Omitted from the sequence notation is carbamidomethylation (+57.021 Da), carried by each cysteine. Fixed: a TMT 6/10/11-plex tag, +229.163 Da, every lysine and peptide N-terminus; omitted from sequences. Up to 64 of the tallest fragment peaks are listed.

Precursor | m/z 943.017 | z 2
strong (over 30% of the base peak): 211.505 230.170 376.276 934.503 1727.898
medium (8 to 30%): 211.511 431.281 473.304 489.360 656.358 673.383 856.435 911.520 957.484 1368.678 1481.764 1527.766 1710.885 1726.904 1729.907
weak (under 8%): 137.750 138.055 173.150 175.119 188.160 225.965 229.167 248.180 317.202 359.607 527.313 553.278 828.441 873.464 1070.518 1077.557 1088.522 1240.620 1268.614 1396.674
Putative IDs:
1. SRAEAETMYQIK 0.99
Modified residues: only the fixed ones; Calculated mass: 1884.0181 Da; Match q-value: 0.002; Species: Mus musculus
Annotated peaks:
cleaved tag	230.170
b1	317.202
y1	376.276
b2	473.304
y2	489.360
b3-NH3	527.313
b8^2	553.278
b4-NH3	656.358
b4	673.383
b6-NH3	856.435
b6	873.464
y5	911.520
precursor-NH3^2	934.503
b7-NH3	957.484
b8-NH3	1088.522
a9	1240.620
b9	1268.614
a10	1368.678
b10	1396.674

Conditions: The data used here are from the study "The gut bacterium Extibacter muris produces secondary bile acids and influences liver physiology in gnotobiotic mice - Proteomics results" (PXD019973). The analysed material came from Mus musculus. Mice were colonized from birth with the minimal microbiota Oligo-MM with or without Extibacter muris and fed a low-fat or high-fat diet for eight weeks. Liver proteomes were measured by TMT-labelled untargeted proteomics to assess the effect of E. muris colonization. Sample conditions: material: liver. The enzyme used for digestion was trypsin. These spectra were measured on Q Exactive HF.